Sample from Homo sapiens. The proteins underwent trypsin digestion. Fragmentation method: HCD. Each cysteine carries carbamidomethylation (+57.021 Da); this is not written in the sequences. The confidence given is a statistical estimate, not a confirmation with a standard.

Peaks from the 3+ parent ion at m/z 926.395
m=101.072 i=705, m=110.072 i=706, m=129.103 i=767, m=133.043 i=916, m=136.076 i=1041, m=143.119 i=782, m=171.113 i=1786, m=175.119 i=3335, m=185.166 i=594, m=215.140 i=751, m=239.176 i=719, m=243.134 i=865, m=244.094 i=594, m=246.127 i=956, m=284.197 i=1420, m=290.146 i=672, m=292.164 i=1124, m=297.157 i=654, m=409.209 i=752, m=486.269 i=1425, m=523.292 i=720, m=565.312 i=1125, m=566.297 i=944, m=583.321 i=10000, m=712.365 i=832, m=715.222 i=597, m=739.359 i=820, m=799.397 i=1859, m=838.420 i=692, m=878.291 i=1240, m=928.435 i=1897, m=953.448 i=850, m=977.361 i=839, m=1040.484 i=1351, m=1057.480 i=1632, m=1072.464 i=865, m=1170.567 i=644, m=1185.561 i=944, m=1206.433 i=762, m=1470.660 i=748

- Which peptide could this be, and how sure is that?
  * CECHAGYVGDGLQCLEESEPPVDR (prob. 99%)

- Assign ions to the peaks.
  101.072 → imm Q
110.072 → imm H
133.043 → a1
136.076 → imm Y
143.119 → int GL-CO
171.113 → int GL
175.119 → y1
215.140 → int LE-CO
243.134 → int LE
290.146 → y2
292.164 → y5++
409.209 → int PPVD
486.269 → y4
565.312 → y5-H2O
566.297 → y5-NH3
583.321 → y5
712.365 → y6
799.397 → y7
878.291 → b7
928.435 → y8
977.361 → b8
1057.480 → y9
1170.567 → y10
1206.433 → b11

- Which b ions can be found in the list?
  b7, b8 and b11.

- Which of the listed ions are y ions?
  y1, y2, y4, y5, y6, y7, y8, y9 and y10.